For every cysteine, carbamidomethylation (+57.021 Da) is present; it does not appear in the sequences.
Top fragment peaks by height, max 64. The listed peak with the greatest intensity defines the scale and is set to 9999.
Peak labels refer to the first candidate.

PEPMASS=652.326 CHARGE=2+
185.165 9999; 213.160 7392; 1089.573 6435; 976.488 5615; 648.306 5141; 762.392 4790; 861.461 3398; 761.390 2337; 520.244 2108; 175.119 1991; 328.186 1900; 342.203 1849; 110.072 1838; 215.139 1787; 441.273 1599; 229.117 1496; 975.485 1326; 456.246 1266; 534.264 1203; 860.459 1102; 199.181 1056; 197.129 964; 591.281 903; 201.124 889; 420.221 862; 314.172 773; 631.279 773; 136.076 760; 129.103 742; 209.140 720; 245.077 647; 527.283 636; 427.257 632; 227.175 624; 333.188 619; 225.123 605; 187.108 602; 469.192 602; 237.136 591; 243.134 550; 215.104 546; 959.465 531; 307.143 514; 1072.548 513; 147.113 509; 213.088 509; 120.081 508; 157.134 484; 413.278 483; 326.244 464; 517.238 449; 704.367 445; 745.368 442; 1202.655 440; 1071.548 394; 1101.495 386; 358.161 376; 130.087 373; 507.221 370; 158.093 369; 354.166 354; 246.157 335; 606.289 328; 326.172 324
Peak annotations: 147.113: y(1)+ +K, 520.244: y(4)+ +PM(ox)E, 591.281: y(5)+ +A, 704.367: y(6)+ +L, 243.134: b(2)+ +EL, 129.103: y(1)-H2O+, 130.087: y(1)-NH3+, 456.246: y(4)-CH4SO+, 527.283: y(5)-CH4SO+, 225.123: b(2)-H2O+, 354.166: b(3)-H2O+, 469.192: b(4)-H2O+, 215.139: a(2)+
Ranked matches:
#1 ELEDLLAPM(ox)EK: fairly confident
Monoisotopic mass: 1302.6377 Da
Explained intensity: 12%
Cleavages seen: 5 of 10
Neutral mass: 1302.637 Da

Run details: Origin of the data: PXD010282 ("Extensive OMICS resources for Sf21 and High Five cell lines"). Species listed for the study: Spodoptera frugiperda and Trichoplusia ni. Sample conditions: strain: Sf21; material: cells; extract: tryptic peptides, high pH reversed-phase prefractionated; method: MaxQuant Andromeda peak list, HCD FTMS. The protease here was trypsin. These are deconvoluted peaks, so an ion of higher charge, the precursor included, can appear at its 1+ m/z.